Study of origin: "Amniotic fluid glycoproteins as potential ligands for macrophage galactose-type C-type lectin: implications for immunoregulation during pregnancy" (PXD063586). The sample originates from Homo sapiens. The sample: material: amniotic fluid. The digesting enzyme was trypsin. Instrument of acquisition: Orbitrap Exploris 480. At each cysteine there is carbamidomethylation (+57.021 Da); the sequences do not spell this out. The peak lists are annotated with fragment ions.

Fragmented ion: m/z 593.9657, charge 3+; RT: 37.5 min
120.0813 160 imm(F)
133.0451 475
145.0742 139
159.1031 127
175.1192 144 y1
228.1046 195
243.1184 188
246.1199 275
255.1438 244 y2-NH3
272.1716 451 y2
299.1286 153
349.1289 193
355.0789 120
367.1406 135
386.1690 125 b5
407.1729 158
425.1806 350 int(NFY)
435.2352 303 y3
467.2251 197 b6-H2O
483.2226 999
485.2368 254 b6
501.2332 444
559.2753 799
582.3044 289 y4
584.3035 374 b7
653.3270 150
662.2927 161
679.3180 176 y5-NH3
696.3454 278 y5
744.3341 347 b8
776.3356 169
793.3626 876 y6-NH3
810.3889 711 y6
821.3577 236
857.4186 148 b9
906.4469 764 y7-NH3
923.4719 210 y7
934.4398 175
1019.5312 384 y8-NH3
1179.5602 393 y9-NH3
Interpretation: SGTAS(-h2o)VVCLLNNFYPR
Conf.: 0.35
Runners-up: S(-h2o)GTASVVCLLNNFYPR (0.25); SGT(-h2o)ASVVCLLNNFYPR (0.25)